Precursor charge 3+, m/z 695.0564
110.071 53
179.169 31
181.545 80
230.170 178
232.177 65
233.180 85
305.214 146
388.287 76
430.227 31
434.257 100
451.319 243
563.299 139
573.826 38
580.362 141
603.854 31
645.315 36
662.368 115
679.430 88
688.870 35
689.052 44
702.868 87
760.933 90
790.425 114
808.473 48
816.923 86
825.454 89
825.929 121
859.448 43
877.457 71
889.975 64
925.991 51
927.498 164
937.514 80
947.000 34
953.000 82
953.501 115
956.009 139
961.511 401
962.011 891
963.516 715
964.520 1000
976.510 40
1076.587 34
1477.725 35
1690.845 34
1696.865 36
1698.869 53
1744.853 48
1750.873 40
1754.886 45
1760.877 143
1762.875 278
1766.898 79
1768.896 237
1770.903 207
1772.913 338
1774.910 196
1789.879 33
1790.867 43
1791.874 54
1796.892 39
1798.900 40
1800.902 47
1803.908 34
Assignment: (+304.21)-EEVQSLREEVEK(+304.21) - 99%
Modified residues: a TMTpro tag on the N-terminus and a TMTpro tag on K12
Elemental formula: C77[13C]14H153N19[15N]4O31
Precursor error: +0.9 ppm
Matched intensity: 22%
Backbone bonds with an ion: 10 of 11
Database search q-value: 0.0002
Protein: Nuclear mitotic apparatus protein 1 (Numa1, E9Q7G0)
Position in protein: 1288-1299
Precursor neutral mass: 2082.147 Da
What each peak is: 305.214 [intact tag]; 434.257 [b1]; 451.319 [y1]; 563.299 [b2]; 573.826 [b7^2+]; 580.362 [y2]; 603.854 [y7^2+]; 662.368 [b3]; 679.430 [y3]; 689.052 [p-18^3+]; 702.868 [b9^2+]; 760.933 [y10^2+]; 790.425 [b4]; 808.473 [y4]; 816.923 [b11^2+]; 825.454 [y11^2+]; 859.448 [b5-18]; 877.457 [b5]; 937.514 [y5]; 1076.587 [y6-17]

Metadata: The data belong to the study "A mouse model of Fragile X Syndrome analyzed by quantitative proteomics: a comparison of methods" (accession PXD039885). Organism: Mus musculus. Sample details: material: cerebellum; tmt mix: wild type and Fmr1 knockout. Proteolytic enzyme: trypsin. Spectra were acquired by HCD fragmentation; the instrument was Orbitrap Eclipse.